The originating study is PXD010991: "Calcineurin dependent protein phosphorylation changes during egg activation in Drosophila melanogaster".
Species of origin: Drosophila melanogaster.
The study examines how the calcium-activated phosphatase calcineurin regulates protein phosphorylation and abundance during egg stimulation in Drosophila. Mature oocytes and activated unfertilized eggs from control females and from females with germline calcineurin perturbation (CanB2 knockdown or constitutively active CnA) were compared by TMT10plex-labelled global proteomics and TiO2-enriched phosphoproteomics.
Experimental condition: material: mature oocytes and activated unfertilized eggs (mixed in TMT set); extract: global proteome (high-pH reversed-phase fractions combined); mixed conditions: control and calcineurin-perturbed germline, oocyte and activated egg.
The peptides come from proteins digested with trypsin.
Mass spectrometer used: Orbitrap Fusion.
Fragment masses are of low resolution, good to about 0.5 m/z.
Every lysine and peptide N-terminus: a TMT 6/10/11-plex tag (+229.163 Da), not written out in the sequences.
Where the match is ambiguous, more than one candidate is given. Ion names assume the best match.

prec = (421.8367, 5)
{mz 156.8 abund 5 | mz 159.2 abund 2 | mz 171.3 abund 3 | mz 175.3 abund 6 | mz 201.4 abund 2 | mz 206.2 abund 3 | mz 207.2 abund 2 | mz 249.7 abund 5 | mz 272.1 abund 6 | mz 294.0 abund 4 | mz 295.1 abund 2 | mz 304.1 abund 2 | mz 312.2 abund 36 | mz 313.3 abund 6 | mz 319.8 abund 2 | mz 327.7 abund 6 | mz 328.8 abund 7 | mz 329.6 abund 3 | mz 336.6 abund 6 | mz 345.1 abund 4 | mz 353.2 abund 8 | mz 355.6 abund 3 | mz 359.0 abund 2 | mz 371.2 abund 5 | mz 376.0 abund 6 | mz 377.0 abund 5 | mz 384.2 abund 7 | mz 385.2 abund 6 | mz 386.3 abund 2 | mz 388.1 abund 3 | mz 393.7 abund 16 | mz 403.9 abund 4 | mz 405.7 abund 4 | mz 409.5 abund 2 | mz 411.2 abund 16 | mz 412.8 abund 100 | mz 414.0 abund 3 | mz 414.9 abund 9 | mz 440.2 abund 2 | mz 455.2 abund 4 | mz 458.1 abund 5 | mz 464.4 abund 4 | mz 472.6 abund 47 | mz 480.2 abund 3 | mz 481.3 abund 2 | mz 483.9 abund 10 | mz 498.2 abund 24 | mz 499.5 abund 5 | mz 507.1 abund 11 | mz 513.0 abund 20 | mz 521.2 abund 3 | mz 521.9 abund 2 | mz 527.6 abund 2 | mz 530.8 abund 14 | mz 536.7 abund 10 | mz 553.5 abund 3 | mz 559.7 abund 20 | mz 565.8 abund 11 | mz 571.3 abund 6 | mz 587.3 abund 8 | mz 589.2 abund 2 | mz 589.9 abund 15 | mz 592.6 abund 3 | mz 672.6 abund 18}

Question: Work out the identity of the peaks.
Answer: 312.2 -> y(2) | 345.1 -> b(1) | 411.2 -> y(3) | 414.9 -> y(8)^2 | 472.6 -> b(4)^2 | 480.2 -> y(4)-H2O | 483.9 -> b(9)^3 | 498.2 -> y(4) | 507.1 -> y(12)^3 or b(10)-H2O^3 | 513.0 -> b(10)^3 | 536.7 -> b(11)^3 | 565.8 -> b(12)^3 | 587.3 -> b(3) | 589.9 -> b(6)^2

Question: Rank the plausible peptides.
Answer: DIEKPHVGDSASVHR [99%]

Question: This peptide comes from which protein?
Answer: Small ribosomal subunit protein uS10 (RpS20, P55828), residues 7 to 21.